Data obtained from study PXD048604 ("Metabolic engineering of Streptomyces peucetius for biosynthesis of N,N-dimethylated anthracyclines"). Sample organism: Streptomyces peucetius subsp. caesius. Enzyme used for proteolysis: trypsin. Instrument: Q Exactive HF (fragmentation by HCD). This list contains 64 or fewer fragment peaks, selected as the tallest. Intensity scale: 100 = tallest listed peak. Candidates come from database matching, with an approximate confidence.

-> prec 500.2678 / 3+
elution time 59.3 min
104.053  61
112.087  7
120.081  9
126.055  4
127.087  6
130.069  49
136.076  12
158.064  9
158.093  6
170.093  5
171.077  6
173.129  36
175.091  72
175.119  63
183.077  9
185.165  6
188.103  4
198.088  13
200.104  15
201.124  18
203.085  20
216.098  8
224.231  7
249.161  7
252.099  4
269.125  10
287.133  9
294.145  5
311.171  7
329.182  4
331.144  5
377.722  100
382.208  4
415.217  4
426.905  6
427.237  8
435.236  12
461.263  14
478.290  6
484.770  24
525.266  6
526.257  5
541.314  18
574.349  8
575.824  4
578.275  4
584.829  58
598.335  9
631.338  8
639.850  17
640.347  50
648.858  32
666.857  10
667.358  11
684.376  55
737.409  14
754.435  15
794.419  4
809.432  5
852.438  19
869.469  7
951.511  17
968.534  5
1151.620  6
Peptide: MAQSIVDYIFRR
Assignment confidence: 99%
Could also be: none
Modified residues: none | Monoisotopic mass: 1497.7762 Da | Precursor mass error: +3.6 ppm | Bonds covered: 9 of 11 | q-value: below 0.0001 | Protein: Vitamin B12-dependent ribonucleotide reductase (OGH68_27705, A0ABY6ICZ3) | Position in protein: 834-845 | Organism: Streptomyces peucetius
Explained peaks:
104.053  61 "imm(M)"
112.087  7 "imm(R-NH3)"
120.081  9 "imm(F)"
126.055  4 "?"
127.087  6 "?"
130.069  49 "?"
136.076  12 "imm(Y)"
158.064  9 "?"
158.093  6 "y1-NH3"
170.093  5 "?"
171.077  6 "?"
173.129  36 "internal SI-CO"
175.091  72 "a2"
175.119  63 "y1"
183.077  9 "?"
185.165  6 "?"
188.103  4 "internal QS-CO"
198.088  13 "internal QS-H2O"
200.104  15 "internal AQ"
201.124  18 "internal SI"
203.085  20 "b2"
216.098  8 "internal QS"
224.231  7 "?"
249.161  7 "?"
252.099  4 "?"
269.125  10 "internal AQS-H2O"
287.133  9 "internal AQS"
294.145  5 "?"
311.171  7 "internal QSI-H2O"
329.182  4 "internal QSI"
331.144  5 "b3"
377.722  100 "y5++"
382.208  4 "?"
415.217  4 "internal SIVD"
426.905  6 "?"
427.237  8 "?"
435.236  12 "y6++"
461.263  14 "y3-NH3"
478.290  6 "y3"
484.770  24 "y7++"
525.266  6 "?"
526.257  5 "?"
541.314  18 "y8++"
574.349  8 "y4-NH3"
575.824  4 "y9-H2O++"
578.275  4 "?"
584.829  58 "y9++"
598.335  9 "?"
631.338  8 "?"
639.850  17 "y10-H2O++"
640.347  50 "y10-NH3++"
648.858  32 "y10++"
666.857  10 "?"
667.358  11 "?"
684.376  55 "y11++"
737.409  14 "y5-NH3"
754.435  15 "y5"
794.419  4 "?"
809.432  5 "?"
852.438  19 "y6-NH3"
869.469  7 "y6"
951.511  17 "y7-NH3"
968.534  5 "y7"
1151.620  6 "y9-NH3"